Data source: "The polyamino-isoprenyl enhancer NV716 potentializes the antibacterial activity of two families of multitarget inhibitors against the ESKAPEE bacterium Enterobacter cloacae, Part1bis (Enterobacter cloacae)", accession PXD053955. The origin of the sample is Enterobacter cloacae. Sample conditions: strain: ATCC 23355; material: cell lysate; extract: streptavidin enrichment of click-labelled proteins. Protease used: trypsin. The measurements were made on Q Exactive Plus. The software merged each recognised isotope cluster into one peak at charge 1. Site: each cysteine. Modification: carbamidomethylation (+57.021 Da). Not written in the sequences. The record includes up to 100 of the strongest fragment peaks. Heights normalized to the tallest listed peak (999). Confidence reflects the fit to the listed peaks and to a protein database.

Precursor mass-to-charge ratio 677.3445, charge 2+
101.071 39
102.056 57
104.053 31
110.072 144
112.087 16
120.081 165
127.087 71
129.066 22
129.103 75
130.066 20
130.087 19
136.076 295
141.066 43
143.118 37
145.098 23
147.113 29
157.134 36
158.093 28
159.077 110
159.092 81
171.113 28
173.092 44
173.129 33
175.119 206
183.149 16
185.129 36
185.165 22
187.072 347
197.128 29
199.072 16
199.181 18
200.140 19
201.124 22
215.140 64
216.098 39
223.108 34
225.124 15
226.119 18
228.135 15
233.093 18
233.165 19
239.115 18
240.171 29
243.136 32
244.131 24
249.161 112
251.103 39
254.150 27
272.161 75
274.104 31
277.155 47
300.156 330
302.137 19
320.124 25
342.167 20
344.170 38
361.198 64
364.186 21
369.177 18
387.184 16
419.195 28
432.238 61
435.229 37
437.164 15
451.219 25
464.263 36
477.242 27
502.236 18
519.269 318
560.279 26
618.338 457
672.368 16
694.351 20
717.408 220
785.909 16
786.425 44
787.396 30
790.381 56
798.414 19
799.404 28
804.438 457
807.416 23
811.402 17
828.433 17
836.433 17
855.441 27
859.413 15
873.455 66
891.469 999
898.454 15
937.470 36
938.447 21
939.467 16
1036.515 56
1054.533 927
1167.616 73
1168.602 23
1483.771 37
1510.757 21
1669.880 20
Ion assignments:
175.119 y(1)
361.198 y(2)
432.238 y(3)
519.269 y(4)
618.338 y(5)
717.408 y(6)
804.438 y(7)
891.469 y(8)
1054.533 y(9)
1167.616 y(10)
187.072 b(2)
300.156 b(3)
158.093 y(1)-NH3
344.170 y(2)-NH3
786.425 y(7)-H2O
873.455 y(8)-H2O
1036.515 y(9)-H2O
159.077 a(2)
272.161 a(3)
215.140 int EI-CO
223.108 int YS-CO
225.124 int EI-H2O
233.093 int YS-H2O
243.136 int EI
249.161 int IY-CO
251.103 int YS
277.155 int IY
364.186 int IYS
451.219 int IYSS
102.056 imm. E
112.087 imm. R-NH3
136.076 imm. Y
159.092 imm. W
Candidates, best first:
1. GEIYSSVVSAWR - 99%
Theoretical neutral mass: 1352.6725 Da
Precursor error: +1.5 ppm
Share of listed intensity explained: 74%
Backbone bonds with an ion: 10 of 11
Order not shown by the fragments: G1-E2